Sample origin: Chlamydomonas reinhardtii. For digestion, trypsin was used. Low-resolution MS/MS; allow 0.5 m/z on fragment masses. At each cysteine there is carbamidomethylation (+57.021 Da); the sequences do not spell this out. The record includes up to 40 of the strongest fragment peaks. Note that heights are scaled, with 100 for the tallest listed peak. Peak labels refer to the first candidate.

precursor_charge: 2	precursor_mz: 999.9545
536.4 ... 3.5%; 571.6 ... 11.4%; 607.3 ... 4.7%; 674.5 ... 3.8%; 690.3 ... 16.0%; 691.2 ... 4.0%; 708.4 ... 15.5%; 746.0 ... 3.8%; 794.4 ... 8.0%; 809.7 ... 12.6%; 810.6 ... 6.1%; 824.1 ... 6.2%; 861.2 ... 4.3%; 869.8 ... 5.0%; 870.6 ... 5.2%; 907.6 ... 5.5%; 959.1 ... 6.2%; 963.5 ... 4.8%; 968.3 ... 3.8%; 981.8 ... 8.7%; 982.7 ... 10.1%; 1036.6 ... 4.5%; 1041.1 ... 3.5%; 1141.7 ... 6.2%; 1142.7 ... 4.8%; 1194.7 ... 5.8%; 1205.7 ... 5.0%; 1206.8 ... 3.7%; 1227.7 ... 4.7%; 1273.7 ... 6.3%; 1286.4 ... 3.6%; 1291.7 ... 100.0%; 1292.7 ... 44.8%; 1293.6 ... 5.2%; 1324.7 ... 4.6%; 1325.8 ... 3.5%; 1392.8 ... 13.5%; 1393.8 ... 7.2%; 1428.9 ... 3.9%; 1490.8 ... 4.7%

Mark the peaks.
794.4 y8
907.6 y9
1036.6 y10
1194.7 y12
1291.7 y13
1392.8 y14
536.4 b4
607.3 b5
708.4 b6
963.5 b9
1205.7 b11
1273.7 y13-H2O
690.3 b6-H2O
691.2 b6-H2O 13C
1206.8 b11 13C
1393.8 y14 13C

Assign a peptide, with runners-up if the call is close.
FLCDATPGTEISM(ox)TGPTGK
Probability correct: 99%

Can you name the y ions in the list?
y8, y9, y10, y12, y13 and y14.

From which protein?
Ferredoxin--NADP reductase, chloroplastic (PETH, P53991), residues 176 to 194 (shared; other genes: 3).

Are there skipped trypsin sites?
Missed sites: 0.

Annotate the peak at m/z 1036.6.
m/z 1036.6 is y10: the last 10 residues (EISMTGPTGK), charge 1+.